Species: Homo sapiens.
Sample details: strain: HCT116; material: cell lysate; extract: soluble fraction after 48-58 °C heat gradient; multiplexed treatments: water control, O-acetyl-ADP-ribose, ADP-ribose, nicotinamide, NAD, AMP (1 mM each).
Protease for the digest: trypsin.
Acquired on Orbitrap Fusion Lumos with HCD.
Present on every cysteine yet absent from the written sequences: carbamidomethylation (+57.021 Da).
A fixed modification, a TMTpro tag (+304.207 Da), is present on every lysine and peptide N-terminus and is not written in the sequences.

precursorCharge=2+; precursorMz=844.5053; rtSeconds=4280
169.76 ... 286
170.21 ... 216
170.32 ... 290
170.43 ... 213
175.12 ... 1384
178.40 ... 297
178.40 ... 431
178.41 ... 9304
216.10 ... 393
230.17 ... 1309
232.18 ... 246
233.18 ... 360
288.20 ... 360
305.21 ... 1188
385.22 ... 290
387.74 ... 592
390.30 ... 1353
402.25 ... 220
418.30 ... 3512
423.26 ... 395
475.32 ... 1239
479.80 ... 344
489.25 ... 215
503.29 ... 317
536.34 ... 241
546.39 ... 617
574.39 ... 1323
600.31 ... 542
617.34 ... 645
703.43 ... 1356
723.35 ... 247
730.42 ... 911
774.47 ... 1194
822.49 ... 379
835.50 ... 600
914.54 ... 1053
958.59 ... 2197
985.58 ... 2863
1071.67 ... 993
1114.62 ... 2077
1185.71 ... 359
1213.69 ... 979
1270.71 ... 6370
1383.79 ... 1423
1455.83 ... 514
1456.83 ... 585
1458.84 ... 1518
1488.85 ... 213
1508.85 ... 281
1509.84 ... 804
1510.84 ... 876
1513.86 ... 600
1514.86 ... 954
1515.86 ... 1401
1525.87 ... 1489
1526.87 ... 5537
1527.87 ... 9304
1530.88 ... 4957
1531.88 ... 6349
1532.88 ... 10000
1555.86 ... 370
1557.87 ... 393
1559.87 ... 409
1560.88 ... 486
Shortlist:
1. LGVEAALINTNLR, 99%
PTMs: only the fixed ones | Elemental formula: C68[13C]7H131N19[15N]2O22 | Monoisotopic mass: 1686.9953 Da | Error: +0.4 ppm | Matched intensity: 35% | Bonds covered: 11 of 12 | From protein: Long-chain fatty acid transport protein 4 (SLC27A4, Q6P1M0) | Location: 149-161 | Neutral mass: 1686.996 Da | Residues whose order the peaks leave open: A6-L7
Fragment matches: 1270.71 = y12, 418.30 = b1, 985.58 = y9, 958.59 = b7, 1114.62 = y10, 175.12 = y1, 703.43 = b4, 390.30 = a1, 574.39 = b3, 475.32 = b2, 774.47 = b5, 305.21 = tag ion, 914.54 = y8, 1071.67 = b8, 1213.69 = y11, 730.42 = y6, 617.34 = y5, 546.39 = a3, 835.50 = prec-H2O(2+), 600.31 = y5-NH3, 288.20 = y2, 1185.71 = b9, 503.29 = y4, 385.22 = y3-NH3, 402.25 = y3